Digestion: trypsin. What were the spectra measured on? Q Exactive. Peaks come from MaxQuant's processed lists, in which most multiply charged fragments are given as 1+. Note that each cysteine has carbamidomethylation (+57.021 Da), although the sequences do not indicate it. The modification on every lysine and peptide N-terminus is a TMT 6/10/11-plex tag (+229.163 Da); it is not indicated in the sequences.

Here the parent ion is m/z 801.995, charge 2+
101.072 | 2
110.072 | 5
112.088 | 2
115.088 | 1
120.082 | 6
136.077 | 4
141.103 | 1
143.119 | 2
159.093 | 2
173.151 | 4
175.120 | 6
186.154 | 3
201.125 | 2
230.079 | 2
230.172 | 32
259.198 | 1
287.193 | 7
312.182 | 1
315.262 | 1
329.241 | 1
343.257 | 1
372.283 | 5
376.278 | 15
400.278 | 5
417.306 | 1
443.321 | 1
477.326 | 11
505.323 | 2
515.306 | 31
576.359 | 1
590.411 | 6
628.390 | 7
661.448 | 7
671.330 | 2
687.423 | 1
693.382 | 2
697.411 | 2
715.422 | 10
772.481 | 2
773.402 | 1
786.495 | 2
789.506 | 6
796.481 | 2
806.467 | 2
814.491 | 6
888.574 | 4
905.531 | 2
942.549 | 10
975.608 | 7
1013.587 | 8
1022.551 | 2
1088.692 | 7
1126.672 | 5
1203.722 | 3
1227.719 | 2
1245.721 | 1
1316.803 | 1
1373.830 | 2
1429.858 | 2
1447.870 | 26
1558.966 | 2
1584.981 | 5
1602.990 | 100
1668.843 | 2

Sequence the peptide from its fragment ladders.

Precursor m/z 801.995 at 2+ works out to 1601.975 Da neutral mass.

y ladder as read from the C-terminus, with water plus a proton (19.018) as the base:
y1 376.278: +357.260 = K(+229.16)
y2 477.326: +101.048 = T
y3 590.411: +113.085 = L/I
y4 661.448: +71.037 = A
y5 789.506: +128.058 = Q
y6 888.574: +99.068 = V
y7 975.608: +87.034 = S
y8 1088.692: +113.084 = L/I
y9 1203.722: +115.030 = D
y10 1316.803: +113.081 = L/I
Intact peptide (MH+) less the final y ion: 286.18 = G with the terminal +229.16

Reading the b ions from the N-terminus, with a proton (1.007) as the start:
b1 287.193: +286.186 = G with the terminal +229.16
b2 400.278: +113.085 = L/I
b3 515.306: +115.028 = D
b4 628.390: +113.084 = L/I
b5 715.422: +87.032 = S
b6 814.491: +99.069 = V
b7 942.549: +128.058 = Q
b8 1013.587: +71.038 = A
b9 1126.672: +113.085 = L/I
b10 1227.719: +101.047 = T
From the final b ion to the whole peptide (MH+ minus water): 357.25 = K(+229.16)

So the match is GIDISVQALTK, and its mass works out to 1601.976 Da. These steps cannot tell L from I.

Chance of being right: 0.99
Ions assigned: 101.072 -> imm. Q | 201.125 -> int. IS | 230.172 -> whole tag | 259.198 -> a1 | 287.193 -> b1 | 372.283 -> a2 | 376.278 -> y1 | 400.278 -> b2 | 477.326 -> y2 | 515.306 -> b3 | 590.411 -> y3 | 628.390 -> b4 | 661.448 -> y4 | 687.423 -> a5 | 697.411 -> b5-H2O | 715.422 -> b5 | 772.481 -> y5-NH3 | 786.495 -> a6 | 789.506 -> y5 | 796.481 -> b6-H2O | 814.491 -> b6 | 888.574 -> y6 | 942.549 -> b7 | 975.608 -> y7 | 1013.587 -> b8 | 1088.692 -> y8 | 1126.672 -> b9 | 1203.722 -> y9 | 1227.719 -> b10 | 1316.803 -> y10 | 1602.990 -> parent